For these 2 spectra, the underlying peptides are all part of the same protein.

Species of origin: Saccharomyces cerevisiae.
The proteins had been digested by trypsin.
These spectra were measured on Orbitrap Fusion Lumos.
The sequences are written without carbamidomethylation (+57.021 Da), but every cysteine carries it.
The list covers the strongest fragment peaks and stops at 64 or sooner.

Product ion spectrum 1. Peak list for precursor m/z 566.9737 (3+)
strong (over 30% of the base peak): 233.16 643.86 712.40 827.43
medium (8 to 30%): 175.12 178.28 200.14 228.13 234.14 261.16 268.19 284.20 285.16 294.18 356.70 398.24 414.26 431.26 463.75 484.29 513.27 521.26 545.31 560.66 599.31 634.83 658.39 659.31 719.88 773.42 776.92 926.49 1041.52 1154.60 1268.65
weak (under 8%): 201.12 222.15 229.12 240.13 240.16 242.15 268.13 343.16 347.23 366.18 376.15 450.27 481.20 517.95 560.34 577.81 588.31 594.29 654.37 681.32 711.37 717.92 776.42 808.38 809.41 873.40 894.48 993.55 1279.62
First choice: FLK(+42.01)NLDVDLDHLSK
Match confidence: good
Peak annotations:
200.14 NL-CO internal
201.12 LS internal
228.13 NL internal
229.12 LD internal
233.16 a2
234.14 y2
261.16 b2
284.20 LK(+42.01) internal
285.16 K(+42.01)N internal
343.16 NLD internal
347.23 y3
356.70 y6^2
366.18 LDH internal
398.24 LK(+42.01)N internal
431.26 b3
463.75 y8^2
481.20 DLDH internal
484.29 y4
513.27 K(+42.01)NLD internal
517.95 y13^3
521.26 y9^2
545.31 b4
577.81 y10^2
599.31 y5
634.83 y11^2
658.39 b5
711.37 y12-NH3^2
712.40 y6
719.88 y12^2
773.42 b6
776.42 y13^2
776.92 y13^2 isotope
809.41 y7-H2O
827.43 y7
926.49 y8
1041.52 y9
1154.60 y10
1268.65 y11

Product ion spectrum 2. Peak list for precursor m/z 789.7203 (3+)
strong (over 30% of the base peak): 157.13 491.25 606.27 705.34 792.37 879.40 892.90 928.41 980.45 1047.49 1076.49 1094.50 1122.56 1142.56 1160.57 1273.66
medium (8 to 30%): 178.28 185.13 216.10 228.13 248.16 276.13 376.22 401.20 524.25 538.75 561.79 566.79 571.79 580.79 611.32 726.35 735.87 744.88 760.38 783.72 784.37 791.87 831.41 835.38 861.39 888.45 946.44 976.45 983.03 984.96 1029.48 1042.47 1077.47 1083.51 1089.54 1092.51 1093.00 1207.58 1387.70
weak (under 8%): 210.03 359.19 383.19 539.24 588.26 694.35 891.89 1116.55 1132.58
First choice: ALFQYHADTLLNTSSVN(+0.98)DQTK
Match confidence: firm
Peak annotations:
157.13 a2
185.13 b2
216.10 NT internal
228.13 LN internal
248.16 y2
276.13 FQ internal
359.19 y3-NH3
376.22 y3
401.20 ADTL internal
491.25 y4
524.25 b9^2
538.75 y10-H2O^2
539.24 y10-NH3^2
571.79 b10-H2O^2
580.79 b10^2
588.26 y5-H2O
606.27 y5
694.35 b12^2
705.34 y6
735.87 b13-H2O^2
744.88 b13^2
760.38 b6
783.72 parent-H2O^3
792.37 y7
831.41 b7
861.39 y8-H2O
879.40 y8
946.44 b8
980.45 y9
1029.48 b9-H2O
1047.49 b9
1076.49 y10-H2O
1077.47 y10-NH3
1083.51 y19-NH3^2
1094.50 y10
1132.58 a10
1142.56 b10-H2O
1160.57 b10
1207.58 y11
1273.66 b11
1387.70 b12

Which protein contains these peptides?
DDK kinase regulatory subunit DBF4 (DBF4, P32325).

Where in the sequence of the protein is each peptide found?
FLKNLDVDLDHLSK (210-223), ALFQYHADTLLNTSSVNDQTK (342-362).

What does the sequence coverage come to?
5% (35 of 704 residues).